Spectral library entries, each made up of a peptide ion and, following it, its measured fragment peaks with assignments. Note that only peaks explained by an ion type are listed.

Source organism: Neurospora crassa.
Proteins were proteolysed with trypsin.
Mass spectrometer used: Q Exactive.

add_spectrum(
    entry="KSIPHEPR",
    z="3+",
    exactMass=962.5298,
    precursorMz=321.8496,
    mz_array=[102.056,110.072,112.087,157.109,158.093,173.129,175.119,183.113,199.109,201.124,207.125,235.120,239.115,249.099,254.161,255.145,267.110,269.641,272.172,273.656,309.163,312.194,316.175,318.167,329.220,364.163,383.205,401.215,409.246,538.275,618.302,635.328],
    intensity_array=[615,6172,726,270,546,6416,3508,239,530,554,1115,3562,117,240,372,793,668,3999,10000,660,550,578,309,6455,258,1126,964,2084,349,2808,305,5498],
    annotation=["imm E","imm H","imm R-NH3","y1-H2O","y1-NH3","internal-SI-CO","y1","internal-SI-H2O","b2-NH3","internal-SI","internal-PH-CO","internal-PH","internal-HE-CO","internal-HE-H2O","y2-H2O","y2-NH3","internal-HE","y4^2","y2","b5-NH3^2","y5-H2O^2","b3-NH3","p-NH3^3","y5^2","b3","internal-PHE","y3-H2O","y3","b4-NH3","y4","y5-NH3","y5"]
)
Estimated probability: 0.99